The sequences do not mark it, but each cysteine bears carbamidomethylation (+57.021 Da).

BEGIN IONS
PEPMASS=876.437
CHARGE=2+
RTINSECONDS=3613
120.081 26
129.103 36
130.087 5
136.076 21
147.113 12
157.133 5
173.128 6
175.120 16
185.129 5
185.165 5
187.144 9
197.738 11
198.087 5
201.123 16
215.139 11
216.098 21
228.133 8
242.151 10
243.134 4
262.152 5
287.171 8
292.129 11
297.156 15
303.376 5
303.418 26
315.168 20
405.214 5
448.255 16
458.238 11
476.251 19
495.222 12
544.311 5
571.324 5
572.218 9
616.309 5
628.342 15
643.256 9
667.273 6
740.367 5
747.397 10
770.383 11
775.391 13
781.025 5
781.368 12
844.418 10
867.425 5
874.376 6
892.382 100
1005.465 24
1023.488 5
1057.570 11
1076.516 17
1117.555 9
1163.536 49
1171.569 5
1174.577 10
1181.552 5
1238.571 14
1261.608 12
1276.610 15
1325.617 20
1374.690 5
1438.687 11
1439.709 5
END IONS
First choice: LASGFISALPQGDTSCK
How sure: fair
Not ruled out: LASGFLSALPQGDTSCK (speculative)
The sequence fits with Ile and with Leu.
Annotated peaks, taking the likeliest candidate:
y8: 892.382
y11: 1163.536
y1-H2O: 129.103
F immonium: 120.081
y9: 1005.465
internal-ASG: 216.098
b5: 476.251
a5: 448.255
y12: 1276.610
y4: 495.222
y1: 147.113
internal-SGF: 292.129
b5-H2O: 458.238
b8: 747.397
y6: 667.273
y8-H2O: 874.376
prec-H2O++: 867.425
b2: 185.129
b6-H2O: 571.324
y1-NH3: 130.087
internal-ASG-H2O: 198.087
a2: 157.133
internal-SGFI: 405.214

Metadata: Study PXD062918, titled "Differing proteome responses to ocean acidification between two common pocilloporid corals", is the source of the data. Source organism: Stylophora pistillata. Tissue lysed in 5% SDS buffer with grinding and sonication, reduced (DTT), alkylated (IAA), ethanol-precipitated, digested with trypsin, C18 SPE desalted; label-free LC-MS/MS on Q Exactive HF (P. damicornis) and Orbitrap Fusion Lumos. Experimental condition: material: whole body tissue; treatment: seawater pCO2 ~480 ppm (control); time: 62 days; medium: seawater at 28 C; method: Q Exactive HF, label-free. Proteolysis was carried out with trypsin. Fragmentation was done with HCD.